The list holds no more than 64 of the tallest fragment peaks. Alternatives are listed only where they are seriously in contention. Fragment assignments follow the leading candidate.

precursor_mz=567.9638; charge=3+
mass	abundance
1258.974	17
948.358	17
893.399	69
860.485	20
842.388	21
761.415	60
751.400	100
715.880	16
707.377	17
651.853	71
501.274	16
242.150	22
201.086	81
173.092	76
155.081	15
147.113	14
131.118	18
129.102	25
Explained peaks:
147.113  y1
761.415  y6
860.485  y7
651.853  y11 2+
715.880  y12 2+
751.400  y13 2+
201.086  b2
842.388  b8
129.102  y1-H2O
707.377  y12-NH3 2+
173.092  a2
Peptide call: AEAQGKQEVESLREK, 0.90
Elemental formula: C70H120N22O27; Calculated mass: 1700.8693 Da; Precursor error: +0.1 ppm; Intensity explained: 74%; Backbone bonds with an ion: 6 of 14; From protein: CAP-Gly domain-containing linker protein 2 (CLIP2, Q9UDT6); Protein positions: 772-786; Measured neutral mass: 1700.870 Da; Stretches of unproven order: A1-E2, G5-E8, E10-E14

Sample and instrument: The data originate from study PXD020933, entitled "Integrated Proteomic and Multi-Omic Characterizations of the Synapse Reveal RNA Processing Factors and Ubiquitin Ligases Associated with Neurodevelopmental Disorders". Species listed for the study: Homo sapiens and Mus musculus. Recorded for this sample: material: fetal cortex; time: third trimester; extract: postsynaptic density fraction. Proteins were subjected to digestion with trypsin. The instrument was Q Exactive, and the fragmentation method was HCD.